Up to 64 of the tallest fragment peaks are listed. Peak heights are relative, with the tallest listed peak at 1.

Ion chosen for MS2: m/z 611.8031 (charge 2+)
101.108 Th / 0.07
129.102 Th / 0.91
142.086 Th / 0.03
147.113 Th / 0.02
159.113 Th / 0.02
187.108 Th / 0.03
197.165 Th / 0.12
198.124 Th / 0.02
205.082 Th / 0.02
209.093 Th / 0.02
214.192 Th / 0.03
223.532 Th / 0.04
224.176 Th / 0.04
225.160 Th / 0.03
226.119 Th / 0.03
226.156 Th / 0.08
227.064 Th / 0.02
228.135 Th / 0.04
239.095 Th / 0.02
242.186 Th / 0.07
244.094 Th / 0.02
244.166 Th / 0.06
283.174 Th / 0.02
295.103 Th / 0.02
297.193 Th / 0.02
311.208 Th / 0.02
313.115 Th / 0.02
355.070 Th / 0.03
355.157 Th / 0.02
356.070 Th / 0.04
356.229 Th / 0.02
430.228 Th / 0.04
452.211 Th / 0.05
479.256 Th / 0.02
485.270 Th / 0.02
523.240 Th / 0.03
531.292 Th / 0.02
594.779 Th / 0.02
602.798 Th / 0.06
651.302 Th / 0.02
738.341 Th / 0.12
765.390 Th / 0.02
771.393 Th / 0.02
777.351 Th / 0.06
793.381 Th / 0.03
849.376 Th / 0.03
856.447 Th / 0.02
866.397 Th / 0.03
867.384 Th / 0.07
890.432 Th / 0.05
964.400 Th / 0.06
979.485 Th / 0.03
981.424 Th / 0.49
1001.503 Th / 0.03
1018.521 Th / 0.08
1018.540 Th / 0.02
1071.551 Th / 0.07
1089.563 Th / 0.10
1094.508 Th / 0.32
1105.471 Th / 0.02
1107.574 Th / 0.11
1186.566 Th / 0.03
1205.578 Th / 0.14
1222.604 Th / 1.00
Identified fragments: y1 +K at 147.11; y8 at 866.40; y9 +D at 981.42; y10 +I at 1094.51; b2 +KI at 242.19; y1-18 at 129.10; y4-18 at 430.23; y8-17 at 849.38; y9-17 at 964.40; b2-18 at 224.18; b2-17 at 225.16; a1 at 101.11; a2 at 214.19; prec-18^2 at 602.80; prec at 1222.60
Hits: {"KIDGM[Oxidation]DVDSVK": "likely"}

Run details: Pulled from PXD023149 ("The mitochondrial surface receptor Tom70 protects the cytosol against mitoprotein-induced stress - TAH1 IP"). Taxon: Saccharomyces cerevisiae. Sample details: material: cell lysate; extract: GFP-Trap immunoprecipitate. Proteolytic enzyme: trypsin. Measured on Q Exactive HF. Processing: isotope clusters collapsed and converted to charge 1; other peaks left as measured.